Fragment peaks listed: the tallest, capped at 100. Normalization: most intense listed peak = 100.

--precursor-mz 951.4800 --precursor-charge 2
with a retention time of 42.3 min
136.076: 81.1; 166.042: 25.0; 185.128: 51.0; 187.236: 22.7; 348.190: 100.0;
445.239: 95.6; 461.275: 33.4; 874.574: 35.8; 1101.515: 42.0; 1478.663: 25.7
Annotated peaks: 445.24 (y4), 185.13 (b2), 348.19 (b3), 461.28 (b4), 136.08 (imm. Y)
Match: ALYIFDIDETLYPSNK - 0.90
PTMs: none
Formula: C89H132N18O28
Theoretical neutral mass: 1900.9458 Da
Precursor error: -0.2 ppm
Bond coverage: 4 of 15
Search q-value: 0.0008
Protein's organism: Anncaliia algerae
Measured neutral mass: 1900.945 Da
Residues the ladder does not order: A1-L2, F5-Y12, P13-K16

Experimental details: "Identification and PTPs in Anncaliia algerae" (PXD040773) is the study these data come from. The biological source of the sample is Anncaliia algerae. The study sought new polar tube proteins of the microsporidian Anncaliia algerae. Polar tubes were purified from germinated spores, and their proteins were extracted in three ways (total extract, SDS extract, and sequential SDS then DTT extract) and identified by LC-MS/MS. Experimental condition: material: purified polar tubes from germinated spores; extract: total extract: 2.5% SDS with 100 mM DTT. enzyme=trypsin. Instrument used: Q Exactive HF. Fragmentation used: HCD.